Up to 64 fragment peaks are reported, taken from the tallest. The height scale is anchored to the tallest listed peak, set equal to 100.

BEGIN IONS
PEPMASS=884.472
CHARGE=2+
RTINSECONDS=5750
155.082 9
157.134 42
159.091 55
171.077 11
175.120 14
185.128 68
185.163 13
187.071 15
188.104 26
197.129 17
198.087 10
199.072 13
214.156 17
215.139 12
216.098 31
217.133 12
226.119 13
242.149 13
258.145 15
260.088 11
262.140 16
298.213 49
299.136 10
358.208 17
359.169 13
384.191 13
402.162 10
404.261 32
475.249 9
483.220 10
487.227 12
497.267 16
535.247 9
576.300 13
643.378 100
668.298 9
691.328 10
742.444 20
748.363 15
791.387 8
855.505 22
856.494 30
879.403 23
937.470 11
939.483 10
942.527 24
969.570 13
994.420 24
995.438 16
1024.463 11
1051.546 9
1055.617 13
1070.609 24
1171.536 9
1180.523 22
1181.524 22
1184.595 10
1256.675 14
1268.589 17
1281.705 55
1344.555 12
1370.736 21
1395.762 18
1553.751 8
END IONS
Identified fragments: y(1) +R (175.120); y(8) (855.505); y(9) +S (942.527); y(10) +I (1055.617); y(12) +PE (1281.705); y(13) +N (1395.762); b(2) +[Carbamidomethyl]-AP (226.119); b(4) +FN (487.227)
Match: [Carbamidomethyl]-APFNPEISPAVQATLR (confidence 0.40)
Precursor neutral mass: 1766.929 Da

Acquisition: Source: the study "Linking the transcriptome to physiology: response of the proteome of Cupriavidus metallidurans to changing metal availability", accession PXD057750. The specimen is from Cupriavidus metallidurans CH34. Ultrasonication, ultracentrifugation into soluble and membrane fractions, SP3 digestion with trypsin/Lys-C, C18 cleanup; 180 min nanoLC gradient, Orbitrap Exploris 480 with FAIMS, label-free. Enzyme: trypsin. MS2 spectra: HCD, acquired on Orbitrap Exploris 480.